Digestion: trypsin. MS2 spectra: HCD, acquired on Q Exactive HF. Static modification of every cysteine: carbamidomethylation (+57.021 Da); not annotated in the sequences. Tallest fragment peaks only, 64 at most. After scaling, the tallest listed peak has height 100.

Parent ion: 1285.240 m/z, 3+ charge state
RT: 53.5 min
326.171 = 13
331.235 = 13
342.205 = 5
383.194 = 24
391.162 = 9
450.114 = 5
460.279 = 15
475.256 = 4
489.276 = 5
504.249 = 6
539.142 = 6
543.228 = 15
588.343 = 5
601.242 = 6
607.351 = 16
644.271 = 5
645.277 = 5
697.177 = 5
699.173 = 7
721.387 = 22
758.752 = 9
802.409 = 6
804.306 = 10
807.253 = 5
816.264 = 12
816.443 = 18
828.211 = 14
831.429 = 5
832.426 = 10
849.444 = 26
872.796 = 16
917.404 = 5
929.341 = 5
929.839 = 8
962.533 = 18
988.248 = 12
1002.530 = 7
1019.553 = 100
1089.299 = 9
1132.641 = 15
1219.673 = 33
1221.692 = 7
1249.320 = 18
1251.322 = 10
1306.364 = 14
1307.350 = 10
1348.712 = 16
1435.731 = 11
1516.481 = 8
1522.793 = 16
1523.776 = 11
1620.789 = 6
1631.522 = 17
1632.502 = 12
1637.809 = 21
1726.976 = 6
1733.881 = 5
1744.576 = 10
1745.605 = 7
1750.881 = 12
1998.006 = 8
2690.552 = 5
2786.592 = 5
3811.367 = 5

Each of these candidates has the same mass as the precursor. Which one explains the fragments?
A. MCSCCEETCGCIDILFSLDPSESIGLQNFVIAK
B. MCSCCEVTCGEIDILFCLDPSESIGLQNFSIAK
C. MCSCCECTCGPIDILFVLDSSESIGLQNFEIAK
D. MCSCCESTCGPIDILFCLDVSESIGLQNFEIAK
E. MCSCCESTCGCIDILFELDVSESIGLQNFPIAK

C: MCSCCECTCGPIDILFVLDSSESIGLQNFEIAK.

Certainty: 99%
Fragment annotation:
1019.55 y9
1219.67 y11
849.44 y7
383.19 int(GPID)
721.39 y6
1637.81 y15
962.53 y8
1249.32 b9
1631.52 b13
1348.71 y12
1522.79 y14
607.35 y5
1132.64 y10
460.28 y4
828.21 b6
1306.36 b10
326.17 int(PID)
331.24 y3
988.25 b7
1750.88 y16
1435.73 y13
832.43 y7-NH3
1744.58 b14
1089.30 b8
391.16 int(NFE)
1516.48 b12
1002.53 y9-NH3
699.17 b5
1620.79 y15-NH3
504.25 int(NFEI)
539.14 b4
1733.88 y16-NH3
342.21 int(IDI)
831.43 y7-H2O
450.11 int(CCE)
489.28 int(DILF)
475.26 int(FVLD)